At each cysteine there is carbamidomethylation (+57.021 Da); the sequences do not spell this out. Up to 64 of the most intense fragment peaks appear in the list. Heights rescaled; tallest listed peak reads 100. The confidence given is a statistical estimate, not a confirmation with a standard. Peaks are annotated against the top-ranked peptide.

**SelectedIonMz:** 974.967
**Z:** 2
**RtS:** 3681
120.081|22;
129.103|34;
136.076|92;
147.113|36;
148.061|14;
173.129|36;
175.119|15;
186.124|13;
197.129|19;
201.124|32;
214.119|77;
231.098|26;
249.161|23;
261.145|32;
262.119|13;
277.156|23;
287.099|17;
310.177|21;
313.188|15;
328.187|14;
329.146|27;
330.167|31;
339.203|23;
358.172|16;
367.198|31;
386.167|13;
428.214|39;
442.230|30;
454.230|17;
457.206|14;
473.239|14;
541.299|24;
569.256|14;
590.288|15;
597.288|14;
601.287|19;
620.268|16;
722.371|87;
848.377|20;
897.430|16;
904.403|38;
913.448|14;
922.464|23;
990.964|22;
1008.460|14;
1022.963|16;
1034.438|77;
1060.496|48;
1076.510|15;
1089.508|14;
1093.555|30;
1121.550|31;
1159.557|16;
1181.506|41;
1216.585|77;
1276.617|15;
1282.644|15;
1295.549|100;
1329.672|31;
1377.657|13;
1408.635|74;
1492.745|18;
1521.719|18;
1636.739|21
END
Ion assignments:
| m/z | ion |
|---|---|
| 175.119 | y(1) |
| 590.288 | y(5) |
| 848.377 | y(7) |
| 1034.438 | y(9) |
| 1181.506 | y(10) |
| 1295.549 | y(11) |
| 1408.635 | y(12) |
| 1521.719 | y(13) |
| 1636.739 | y(14) |
| 214.119 | b(2) |
| 313.188 | b(3) |
| 428.214 | b(4) |
| 541.299 | b(5) |
| 186.124 | a(2) |
| 328.187 | internal-VDI |
| 329.146 | internal-NVD |
| 442.230 | internal-NVDI |
| 120.081 | Imm-F |
Assignment: VNVDIINFGEEEANTER (prob. 99%)
Explained intensity: 35%
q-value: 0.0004

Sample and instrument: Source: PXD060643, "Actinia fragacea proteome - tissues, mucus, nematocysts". Sample: Actinia fragacea. Sample details: extract: SDT buffer protein extract, trypsin digest. Protease: trypsin. Peptides were fragmented with HCD and the spectra were recorded on Q Exactive HF.